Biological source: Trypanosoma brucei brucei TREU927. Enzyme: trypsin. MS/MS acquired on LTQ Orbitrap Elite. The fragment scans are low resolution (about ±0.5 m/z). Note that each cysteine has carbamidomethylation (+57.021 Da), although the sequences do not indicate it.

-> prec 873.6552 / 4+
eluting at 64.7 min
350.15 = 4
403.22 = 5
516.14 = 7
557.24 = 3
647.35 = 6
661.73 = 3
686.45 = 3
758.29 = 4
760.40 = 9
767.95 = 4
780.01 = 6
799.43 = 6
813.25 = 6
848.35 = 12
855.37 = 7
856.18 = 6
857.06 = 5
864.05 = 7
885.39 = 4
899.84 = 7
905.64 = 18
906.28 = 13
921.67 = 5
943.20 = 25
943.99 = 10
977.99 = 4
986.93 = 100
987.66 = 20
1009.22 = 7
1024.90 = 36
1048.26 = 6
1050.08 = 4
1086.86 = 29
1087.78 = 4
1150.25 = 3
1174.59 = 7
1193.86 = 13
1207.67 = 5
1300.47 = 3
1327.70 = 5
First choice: SFDAIMIDGGVSDTQLEDPERGFLLDDEGGHR (probable)
Calculated mass: 3490.5947 Da
Precursor mass error: -0.9 ppm
Intensity explained: 69%
Bond coverage: 13 of 31
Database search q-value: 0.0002
Residues whose order the peaks leave open: S1-F2, D8-G9, G10-V11, D13-Q15, E17-D18, P19-E20, R21-R32
Annotated peaks: 350.15 b3 | 403.22 b4-H2O | 647.35 b6-H2O | 686.45 y12++ | 760.40 b7-H2O | 799.43 y14++ | 848.35 y23+++ | 905.64 y25+++ | 921.67 y16++ | 943.20 y26+++ | 977.99 y17++ | 986.93 y27+++ | 987.66 b19-H2O++ | 1024.90 y28+++ | 1086.86 y30+++ | 1150.25 y20++ | 1193.86 y21++